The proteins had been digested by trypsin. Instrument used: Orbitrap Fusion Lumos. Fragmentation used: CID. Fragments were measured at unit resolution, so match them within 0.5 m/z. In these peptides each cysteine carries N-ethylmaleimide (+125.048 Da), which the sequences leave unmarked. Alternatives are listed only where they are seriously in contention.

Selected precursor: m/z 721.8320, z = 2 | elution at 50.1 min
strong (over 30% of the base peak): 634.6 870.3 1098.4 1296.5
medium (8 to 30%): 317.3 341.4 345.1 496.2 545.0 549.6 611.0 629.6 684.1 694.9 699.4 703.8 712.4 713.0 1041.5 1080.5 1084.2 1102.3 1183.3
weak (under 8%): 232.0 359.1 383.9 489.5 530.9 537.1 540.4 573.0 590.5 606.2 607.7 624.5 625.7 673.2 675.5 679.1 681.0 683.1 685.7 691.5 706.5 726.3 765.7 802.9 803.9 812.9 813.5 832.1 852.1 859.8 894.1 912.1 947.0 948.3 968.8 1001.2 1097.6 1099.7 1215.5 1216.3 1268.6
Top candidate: SSGICGSDDHVLK [near certain, 99%]
Modifications: only the fixed ones
Formula: C59H95N17O23S
Monoisotopic mass: 1441.6507 Da
Precursor error: -0.9 ppm
Intensity explained: 54%
Bond coverage: 10 of 12
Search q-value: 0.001
Cleavage: one end was not made by the enzyme
Order not shown by the fragments: G6-S7
Fragment annotation: y(3)+ at 359.1, y(4)+ at 496.2, y(5)+ at 611.0, y(6)+ at 726.3, y(8)+ at 870.3, y(9)+ at 1098.4, y(9)++ at 549.6, y(10)++ at 606.2, y(11)++ at 634.6, b(3)+ at 232.0, b(4)+ at 345.1, b(5)+ at 573.0, b(8)+ at 832.1, b(9)+ at 947.0, b(10)+ at 1084.2, b(11)+ at 1183.3, b(12)+ at 1296.5, y(9)-H2O+ at 1080.5, a(5)+ at 545.0